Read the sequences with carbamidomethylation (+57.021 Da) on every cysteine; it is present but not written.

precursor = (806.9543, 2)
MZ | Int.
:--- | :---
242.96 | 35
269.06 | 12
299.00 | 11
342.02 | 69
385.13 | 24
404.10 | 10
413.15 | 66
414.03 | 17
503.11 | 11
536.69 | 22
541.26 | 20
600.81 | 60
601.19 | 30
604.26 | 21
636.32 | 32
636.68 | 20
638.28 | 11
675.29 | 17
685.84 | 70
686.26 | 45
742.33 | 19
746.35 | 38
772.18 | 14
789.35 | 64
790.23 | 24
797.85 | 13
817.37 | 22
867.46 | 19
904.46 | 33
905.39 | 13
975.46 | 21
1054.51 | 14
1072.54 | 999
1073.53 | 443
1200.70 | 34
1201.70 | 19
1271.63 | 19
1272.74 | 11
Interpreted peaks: 604.26 (y5), 675.29 (y6), 746.35 (y7), 817.37 (y8), 904.46 (y9), 975.46 (y10), 1072.54 (y11), 536.69 (y11^2+), 1200.70 (y12), 600.81 (y12^2+), 636.32 (y13^2+), 685.84 (y14^2+), 242.96 (b2), 342.02 (b3), 413.15 (b4), 541.26 (b5), 638.28 (b6), 867.46 (b9), 1054.51 (y11-H2O), 385.13 (a4), 414.03 (b4 13C), 905.39 (y9 13C), 1073.53 (y11 13C), 1201.70 (y12 13C)
Likeliest peptide: IEVAKPASAAATVTQR - 99%
PTMs: none; Elemental formula: C69H121N21O23; Calculated monoisotopic mass: 1611.8944 Da; Precursor neutral mass: 1611.894 Da; Stretches of unproven order: I1-E2, T12-R16

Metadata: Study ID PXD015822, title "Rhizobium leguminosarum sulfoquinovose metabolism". The sample analysed here came from Rhizobium cf. leguminosarum. Sample details: material: whole cell lysate; treatment: sulfoquinovose. Cleavage enzyme: trypsin. Acquisition details: instrument LTQ Orbitrap Elite, fragmentation CID. Fragment m/z values are accurate only to about 0.5.